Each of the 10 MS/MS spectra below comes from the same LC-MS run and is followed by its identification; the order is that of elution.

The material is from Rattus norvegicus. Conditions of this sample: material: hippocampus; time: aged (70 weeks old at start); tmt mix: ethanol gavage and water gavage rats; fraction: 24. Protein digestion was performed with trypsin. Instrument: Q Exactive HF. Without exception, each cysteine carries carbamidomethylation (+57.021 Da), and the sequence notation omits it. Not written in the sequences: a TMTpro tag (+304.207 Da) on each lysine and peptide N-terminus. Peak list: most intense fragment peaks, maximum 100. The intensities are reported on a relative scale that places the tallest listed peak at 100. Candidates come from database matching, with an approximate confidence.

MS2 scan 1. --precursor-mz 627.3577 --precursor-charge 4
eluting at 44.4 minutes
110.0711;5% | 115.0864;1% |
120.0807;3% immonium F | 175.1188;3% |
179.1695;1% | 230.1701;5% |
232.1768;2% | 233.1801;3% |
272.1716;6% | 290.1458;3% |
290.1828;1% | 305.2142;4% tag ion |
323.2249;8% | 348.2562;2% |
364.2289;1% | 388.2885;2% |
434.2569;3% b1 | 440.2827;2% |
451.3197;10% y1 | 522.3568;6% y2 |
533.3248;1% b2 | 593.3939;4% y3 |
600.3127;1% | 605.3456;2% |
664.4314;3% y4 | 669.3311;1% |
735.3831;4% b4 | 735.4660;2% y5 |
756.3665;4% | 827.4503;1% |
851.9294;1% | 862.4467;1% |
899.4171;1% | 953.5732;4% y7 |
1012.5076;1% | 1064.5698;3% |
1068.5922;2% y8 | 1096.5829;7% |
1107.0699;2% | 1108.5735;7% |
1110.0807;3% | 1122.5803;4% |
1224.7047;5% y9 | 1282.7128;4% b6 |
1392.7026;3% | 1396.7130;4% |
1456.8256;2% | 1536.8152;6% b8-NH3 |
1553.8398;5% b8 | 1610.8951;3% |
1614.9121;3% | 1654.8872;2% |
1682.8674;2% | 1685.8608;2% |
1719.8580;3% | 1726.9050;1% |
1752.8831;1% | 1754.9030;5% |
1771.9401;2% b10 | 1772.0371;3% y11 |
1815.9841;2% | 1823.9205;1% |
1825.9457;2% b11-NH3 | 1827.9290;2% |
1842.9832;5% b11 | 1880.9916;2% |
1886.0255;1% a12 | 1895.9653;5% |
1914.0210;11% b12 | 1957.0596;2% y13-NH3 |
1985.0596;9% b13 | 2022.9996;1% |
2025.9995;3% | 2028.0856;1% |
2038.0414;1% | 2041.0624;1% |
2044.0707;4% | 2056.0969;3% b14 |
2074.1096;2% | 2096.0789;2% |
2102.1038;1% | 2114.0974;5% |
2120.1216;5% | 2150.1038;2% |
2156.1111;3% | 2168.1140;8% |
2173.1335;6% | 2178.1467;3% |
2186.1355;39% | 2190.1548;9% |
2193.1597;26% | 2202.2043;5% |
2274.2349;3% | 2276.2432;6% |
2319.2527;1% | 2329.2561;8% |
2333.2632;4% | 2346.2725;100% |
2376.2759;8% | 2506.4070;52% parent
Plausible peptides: {"EVSDKDRDFAAAAAK": "99%"}
Theoretical neutral mass: 2505.4009 Da
Bonds covered: 11 of 14

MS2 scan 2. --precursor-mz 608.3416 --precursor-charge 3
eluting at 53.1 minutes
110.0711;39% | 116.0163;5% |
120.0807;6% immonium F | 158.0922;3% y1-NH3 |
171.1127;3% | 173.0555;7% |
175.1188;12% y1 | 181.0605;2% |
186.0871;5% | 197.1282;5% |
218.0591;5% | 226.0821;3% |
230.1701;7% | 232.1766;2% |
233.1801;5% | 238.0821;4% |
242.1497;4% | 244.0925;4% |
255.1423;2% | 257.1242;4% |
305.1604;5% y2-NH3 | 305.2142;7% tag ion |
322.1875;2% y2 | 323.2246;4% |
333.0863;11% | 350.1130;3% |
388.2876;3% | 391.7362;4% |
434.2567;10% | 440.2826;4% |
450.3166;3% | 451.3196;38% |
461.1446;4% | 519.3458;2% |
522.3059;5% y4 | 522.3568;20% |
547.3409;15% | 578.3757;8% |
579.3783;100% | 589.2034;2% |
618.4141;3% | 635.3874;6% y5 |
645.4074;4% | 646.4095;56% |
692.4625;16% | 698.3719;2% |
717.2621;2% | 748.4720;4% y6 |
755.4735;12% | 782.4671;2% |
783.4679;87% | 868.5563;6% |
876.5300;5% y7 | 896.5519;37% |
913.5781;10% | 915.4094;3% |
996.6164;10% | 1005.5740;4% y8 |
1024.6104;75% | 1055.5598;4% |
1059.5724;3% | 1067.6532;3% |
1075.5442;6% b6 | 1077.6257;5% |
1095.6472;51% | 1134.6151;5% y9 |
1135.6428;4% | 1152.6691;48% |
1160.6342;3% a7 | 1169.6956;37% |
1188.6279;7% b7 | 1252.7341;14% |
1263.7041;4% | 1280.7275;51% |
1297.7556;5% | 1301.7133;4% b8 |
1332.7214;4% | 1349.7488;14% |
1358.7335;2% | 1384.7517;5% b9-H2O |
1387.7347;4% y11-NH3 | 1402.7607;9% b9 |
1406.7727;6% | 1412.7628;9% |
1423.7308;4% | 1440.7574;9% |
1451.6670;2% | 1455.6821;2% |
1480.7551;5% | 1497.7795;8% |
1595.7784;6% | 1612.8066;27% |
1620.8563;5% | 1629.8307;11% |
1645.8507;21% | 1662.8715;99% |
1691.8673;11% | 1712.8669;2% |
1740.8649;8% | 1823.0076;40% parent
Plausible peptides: {"NNREEQIITVFR": "90%"}
Theoretical neutral mass: 1822.0022 Da
Bonds covered: 9 of 11

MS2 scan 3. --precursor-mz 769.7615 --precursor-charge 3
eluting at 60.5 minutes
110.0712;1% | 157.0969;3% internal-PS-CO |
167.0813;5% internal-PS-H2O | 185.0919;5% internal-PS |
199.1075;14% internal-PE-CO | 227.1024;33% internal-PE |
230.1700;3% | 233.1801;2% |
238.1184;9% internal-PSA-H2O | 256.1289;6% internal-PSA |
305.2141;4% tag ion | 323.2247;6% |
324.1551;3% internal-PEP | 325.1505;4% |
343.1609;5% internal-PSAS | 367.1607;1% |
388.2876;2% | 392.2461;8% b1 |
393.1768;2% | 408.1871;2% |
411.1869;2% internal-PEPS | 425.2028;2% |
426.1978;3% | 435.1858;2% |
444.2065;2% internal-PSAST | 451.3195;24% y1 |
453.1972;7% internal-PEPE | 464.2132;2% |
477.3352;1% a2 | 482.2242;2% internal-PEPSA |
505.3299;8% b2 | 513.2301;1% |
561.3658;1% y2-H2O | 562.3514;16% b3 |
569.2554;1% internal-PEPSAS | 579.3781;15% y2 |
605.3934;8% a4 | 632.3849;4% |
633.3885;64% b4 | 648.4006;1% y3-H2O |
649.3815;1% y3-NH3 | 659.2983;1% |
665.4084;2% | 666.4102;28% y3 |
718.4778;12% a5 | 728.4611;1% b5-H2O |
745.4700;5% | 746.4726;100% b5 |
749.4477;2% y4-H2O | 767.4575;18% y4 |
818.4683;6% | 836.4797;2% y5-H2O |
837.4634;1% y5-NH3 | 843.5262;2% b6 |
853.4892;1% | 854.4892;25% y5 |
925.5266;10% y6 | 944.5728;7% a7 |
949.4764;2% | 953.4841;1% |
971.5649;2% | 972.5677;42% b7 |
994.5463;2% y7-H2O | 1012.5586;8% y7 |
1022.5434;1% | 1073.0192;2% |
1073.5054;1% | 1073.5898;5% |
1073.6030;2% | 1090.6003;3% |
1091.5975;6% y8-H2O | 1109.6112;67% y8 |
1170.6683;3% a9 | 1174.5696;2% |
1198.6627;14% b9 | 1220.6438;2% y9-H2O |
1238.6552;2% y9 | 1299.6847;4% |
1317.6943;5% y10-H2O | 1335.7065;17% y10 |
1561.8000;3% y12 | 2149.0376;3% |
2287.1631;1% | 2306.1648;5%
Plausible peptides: {"SIGALPEPEPSASTSQK": "99%"}
Theoretical neutral mass: 2306.2615 Da
Bonds covered: 16 of 16

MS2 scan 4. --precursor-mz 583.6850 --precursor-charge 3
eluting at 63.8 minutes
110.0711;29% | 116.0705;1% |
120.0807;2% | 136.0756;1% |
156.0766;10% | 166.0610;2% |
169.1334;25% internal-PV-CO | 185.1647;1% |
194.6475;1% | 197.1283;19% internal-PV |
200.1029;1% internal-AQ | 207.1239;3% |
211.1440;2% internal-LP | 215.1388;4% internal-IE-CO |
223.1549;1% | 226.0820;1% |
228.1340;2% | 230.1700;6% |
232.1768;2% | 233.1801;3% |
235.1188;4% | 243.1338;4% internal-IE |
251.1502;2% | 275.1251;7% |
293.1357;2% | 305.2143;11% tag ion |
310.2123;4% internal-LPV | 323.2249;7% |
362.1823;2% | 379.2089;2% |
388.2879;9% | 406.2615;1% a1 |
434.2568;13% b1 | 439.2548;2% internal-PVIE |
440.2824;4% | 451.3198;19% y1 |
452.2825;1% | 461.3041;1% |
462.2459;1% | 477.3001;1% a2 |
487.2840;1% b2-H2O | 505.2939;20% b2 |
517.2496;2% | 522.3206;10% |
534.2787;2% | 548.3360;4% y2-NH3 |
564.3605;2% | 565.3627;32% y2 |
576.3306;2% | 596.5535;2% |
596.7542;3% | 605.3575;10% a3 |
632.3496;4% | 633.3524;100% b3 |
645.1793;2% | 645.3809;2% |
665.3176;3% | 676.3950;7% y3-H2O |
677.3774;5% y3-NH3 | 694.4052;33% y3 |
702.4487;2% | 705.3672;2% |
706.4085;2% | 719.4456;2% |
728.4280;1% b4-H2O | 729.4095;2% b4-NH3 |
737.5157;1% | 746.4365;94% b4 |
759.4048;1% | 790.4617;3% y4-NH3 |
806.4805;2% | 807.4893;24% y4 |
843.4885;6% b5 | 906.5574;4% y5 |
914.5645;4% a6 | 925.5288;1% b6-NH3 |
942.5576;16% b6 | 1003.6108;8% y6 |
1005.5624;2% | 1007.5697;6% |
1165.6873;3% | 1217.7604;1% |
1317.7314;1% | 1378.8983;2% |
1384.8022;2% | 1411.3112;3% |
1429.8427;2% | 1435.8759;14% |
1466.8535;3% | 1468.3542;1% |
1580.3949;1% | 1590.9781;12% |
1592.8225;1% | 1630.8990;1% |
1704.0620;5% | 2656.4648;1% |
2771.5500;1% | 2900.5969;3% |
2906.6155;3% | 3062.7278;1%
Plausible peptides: {"EAQLPVIENK": "99%"}
Theoretical neutral mass: 1748.0329 Da
Bonds covered: 9 of 9

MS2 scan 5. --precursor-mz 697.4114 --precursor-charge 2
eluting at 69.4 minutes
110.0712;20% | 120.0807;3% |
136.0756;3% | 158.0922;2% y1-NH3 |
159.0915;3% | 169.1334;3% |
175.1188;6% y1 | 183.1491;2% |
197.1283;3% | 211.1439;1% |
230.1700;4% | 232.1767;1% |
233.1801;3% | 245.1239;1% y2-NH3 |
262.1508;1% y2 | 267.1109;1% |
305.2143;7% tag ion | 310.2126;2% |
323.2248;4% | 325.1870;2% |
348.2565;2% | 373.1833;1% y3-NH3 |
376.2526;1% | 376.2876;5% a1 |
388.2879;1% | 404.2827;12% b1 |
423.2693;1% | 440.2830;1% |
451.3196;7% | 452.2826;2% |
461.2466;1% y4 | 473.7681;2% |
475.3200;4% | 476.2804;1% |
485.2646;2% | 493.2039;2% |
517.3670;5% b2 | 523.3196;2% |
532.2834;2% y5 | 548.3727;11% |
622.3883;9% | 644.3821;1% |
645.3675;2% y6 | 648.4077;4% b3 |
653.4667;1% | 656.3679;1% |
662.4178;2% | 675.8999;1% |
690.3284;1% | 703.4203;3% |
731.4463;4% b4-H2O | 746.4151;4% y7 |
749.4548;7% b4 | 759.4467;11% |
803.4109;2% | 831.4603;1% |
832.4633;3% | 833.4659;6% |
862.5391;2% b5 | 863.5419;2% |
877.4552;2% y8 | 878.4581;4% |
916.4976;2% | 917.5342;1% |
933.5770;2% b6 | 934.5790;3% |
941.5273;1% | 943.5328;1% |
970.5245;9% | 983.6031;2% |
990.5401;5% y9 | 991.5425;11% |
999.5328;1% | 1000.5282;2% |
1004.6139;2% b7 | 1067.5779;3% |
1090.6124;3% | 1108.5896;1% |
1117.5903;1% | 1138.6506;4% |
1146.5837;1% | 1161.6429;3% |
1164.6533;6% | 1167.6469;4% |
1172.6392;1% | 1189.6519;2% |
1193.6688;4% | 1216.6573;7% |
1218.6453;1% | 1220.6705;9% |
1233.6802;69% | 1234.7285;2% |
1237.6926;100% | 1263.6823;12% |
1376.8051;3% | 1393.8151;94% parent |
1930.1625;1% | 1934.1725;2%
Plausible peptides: {"VLMTLAAQSR": "90%"}
Theoretical neutral mass: 1392.8084 Da
Bonds covered: 9 of 9

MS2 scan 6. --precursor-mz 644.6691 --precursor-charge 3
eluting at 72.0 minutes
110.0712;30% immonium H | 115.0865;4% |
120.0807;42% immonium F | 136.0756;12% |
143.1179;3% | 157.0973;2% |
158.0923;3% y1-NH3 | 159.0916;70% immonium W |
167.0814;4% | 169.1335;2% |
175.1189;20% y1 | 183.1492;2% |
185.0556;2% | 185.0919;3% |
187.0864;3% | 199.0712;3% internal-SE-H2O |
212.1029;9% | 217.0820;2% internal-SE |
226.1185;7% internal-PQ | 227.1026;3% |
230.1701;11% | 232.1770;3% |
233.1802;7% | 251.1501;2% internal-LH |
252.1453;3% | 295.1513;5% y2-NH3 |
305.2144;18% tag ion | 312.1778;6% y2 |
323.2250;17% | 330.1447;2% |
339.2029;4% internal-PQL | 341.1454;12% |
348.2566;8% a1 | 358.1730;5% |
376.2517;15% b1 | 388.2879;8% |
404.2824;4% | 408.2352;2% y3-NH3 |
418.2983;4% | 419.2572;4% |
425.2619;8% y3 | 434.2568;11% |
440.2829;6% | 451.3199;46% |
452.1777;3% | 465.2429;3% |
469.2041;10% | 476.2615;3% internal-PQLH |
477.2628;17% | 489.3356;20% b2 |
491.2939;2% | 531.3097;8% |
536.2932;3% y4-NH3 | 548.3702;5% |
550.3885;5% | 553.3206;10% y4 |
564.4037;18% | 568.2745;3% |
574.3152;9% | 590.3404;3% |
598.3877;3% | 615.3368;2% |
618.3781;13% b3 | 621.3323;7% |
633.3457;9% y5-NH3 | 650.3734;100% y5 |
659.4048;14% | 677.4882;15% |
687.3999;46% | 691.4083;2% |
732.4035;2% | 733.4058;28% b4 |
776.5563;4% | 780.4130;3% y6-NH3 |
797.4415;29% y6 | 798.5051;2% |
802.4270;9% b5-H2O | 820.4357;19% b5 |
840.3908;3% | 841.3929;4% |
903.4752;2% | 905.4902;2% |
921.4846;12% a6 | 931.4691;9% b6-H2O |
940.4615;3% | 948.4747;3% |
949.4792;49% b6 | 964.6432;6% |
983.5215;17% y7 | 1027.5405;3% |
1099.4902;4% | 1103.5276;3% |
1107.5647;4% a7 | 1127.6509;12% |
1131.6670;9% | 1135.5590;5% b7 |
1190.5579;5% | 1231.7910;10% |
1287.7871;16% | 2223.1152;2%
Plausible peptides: {"ALEDSEWFPQLHR": "99%"}
Theoretical neutral mass: 1930.9862 Da
Bonds covered: 12 of 12

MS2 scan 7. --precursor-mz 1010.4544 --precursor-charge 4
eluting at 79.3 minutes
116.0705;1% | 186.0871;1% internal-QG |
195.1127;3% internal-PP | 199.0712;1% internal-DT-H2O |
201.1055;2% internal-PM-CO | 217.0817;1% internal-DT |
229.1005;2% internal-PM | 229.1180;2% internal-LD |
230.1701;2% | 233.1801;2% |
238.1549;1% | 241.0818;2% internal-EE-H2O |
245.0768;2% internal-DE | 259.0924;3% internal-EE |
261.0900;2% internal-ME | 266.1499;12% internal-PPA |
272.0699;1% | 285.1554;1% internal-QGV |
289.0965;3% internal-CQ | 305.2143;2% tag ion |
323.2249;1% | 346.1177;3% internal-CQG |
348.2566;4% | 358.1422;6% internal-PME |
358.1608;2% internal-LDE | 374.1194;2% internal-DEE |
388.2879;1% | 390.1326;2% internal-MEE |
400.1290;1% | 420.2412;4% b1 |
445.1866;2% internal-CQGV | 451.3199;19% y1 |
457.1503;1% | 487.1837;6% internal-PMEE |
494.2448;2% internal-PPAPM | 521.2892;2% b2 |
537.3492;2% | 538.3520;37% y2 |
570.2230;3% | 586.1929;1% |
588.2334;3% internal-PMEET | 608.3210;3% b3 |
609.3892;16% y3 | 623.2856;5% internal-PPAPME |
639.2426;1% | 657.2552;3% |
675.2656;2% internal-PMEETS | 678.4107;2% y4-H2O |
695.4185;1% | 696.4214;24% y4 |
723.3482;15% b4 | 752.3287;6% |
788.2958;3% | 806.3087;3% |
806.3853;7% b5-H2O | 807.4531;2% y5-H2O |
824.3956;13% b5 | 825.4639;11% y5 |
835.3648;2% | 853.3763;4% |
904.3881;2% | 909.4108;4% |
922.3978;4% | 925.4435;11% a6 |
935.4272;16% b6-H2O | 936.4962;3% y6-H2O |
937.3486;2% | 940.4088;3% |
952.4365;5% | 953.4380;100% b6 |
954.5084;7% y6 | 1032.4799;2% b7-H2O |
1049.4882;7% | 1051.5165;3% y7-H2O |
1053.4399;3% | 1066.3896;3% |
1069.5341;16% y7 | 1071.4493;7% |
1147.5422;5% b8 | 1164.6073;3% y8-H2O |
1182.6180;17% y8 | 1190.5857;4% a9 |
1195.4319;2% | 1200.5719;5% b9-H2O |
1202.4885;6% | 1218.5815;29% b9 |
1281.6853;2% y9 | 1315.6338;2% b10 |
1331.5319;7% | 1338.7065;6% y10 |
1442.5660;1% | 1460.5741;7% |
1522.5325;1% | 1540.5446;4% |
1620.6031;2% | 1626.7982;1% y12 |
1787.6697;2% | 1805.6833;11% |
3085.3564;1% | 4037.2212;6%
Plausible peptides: {"DTSDTEPPAPMEETSMMEECQGVLDEESASK": "99%"}
Theoretical neutral mass: 4037.7871 Da
Bonds covered: 20 of 30

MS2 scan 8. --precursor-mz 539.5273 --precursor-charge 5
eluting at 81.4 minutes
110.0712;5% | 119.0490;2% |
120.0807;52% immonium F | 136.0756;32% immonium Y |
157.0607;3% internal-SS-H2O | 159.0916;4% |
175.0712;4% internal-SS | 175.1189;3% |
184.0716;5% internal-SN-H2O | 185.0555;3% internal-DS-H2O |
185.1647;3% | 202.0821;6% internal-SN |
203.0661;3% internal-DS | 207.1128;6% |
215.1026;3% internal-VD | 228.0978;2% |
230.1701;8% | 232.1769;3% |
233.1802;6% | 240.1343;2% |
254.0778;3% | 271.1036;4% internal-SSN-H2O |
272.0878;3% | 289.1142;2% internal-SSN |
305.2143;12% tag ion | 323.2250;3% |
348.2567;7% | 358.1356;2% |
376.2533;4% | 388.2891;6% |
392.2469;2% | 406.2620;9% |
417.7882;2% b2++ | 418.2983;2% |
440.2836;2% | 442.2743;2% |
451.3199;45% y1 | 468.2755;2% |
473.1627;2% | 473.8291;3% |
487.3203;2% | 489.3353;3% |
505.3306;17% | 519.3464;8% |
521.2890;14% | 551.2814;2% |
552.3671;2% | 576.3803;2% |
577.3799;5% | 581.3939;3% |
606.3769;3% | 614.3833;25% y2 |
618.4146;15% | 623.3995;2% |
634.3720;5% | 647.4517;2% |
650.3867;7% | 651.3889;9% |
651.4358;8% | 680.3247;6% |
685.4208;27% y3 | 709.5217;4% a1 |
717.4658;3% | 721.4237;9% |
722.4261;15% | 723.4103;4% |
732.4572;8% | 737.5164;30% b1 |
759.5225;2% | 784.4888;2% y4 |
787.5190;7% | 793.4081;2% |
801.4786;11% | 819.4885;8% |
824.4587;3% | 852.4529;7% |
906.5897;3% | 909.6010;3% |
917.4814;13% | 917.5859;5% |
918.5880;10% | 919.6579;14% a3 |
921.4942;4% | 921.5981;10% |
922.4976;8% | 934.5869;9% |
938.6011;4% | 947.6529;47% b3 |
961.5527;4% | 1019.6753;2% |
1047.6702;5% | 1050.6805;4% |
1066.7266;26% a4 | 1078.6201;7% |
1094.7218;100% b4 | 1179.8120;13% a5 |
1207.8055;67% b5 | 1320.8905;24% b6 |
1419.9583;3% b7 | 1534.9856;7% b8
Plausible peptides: {"KPLFIIVDSSNSVAYK": "99%"}
Theoretical neutral mass: 2692.5985 Da
Bonds covered: 12 of 15

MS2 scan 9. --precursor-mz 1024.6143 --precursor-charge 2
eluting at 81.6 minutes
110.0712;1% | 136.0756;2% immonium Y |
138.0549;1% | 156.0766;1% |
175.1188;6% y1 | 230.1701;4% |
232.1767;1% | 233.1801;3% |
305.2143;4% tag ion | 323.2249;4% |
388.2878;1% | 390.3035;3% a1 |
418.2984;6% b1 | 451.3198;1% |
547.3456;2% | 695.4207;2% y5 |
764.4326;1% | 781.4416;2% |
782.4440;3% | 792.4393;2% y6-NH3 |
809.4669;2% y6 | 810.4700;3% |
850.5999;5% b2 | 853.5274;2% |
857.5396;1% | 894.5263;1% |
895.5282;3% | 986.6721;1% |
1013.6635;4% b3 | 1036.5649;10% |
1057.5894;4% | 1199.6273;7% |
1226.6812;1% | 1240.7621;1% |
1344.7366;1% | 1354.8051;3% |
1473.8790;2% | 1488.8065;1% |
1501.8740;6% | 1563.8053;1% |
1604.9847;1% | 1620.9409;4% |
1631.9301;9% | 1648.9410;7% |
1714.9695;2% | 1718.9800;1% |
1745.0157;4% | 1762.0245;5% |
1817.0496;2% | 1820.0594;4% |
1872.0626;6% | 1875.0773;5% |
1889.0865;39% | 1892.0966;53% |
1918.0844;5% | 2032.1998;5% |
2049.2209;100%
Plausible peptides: {"IKYPENFFLLR": "90%"}
Theoretical neutral mass: 2047.2116 Da
Bonds covered: 6 of 10

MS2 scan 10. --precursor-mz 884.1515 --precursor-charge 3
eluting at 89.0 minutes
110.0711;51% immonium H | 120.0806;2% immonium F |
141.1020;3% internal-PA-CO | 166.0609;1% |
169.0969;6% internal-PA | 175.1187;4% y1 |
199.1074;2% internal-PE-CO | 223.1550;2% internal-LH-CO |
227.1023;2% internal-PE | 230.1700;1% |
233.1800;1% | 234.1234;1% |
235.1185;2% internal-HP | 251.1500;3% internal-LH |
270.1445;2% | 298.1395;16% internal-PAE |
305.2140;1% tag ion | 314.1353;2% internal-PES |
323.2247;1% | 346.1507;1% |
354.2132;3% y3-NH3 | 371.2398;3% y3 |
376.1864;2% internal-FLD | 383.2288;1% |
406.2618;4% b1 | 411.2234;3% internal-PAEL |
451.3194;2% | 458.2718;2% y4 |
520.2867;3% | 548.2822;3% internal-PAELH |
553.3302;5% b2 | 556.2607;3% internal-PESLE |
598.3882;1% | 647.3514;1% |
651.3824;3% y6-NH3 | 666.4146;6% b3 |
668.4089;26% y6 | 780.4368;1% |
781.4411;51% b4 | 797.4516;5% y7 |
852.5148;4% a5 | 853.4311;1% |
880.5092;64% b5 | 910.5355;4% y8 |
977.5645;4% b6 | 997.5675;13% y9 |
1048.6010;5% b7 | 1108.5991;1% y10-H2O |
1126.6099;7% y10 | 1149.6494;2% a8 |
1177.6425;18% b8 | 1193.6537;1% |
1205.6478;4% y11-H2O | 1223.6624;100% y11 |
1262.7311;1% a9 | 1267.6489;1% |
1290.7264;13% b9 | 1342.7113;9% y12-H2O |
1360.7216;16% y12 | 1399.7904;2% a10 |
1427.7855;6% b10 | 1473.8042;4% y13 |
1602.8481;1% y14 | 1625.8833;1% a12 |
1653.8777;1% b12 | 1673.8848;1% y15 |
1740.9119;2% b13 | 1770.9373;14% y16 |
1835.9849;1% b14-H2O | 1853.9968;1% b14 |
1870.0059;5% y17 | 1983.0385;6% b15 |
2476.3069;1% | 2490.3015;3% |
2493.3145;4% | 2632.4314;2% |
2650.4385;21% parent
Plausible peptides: {"TFLDVPAELHPESLEPLSPVR": "99%"}
Theoretical neutral mass: 2649.4339 Da
Bonds covered: 18 of 20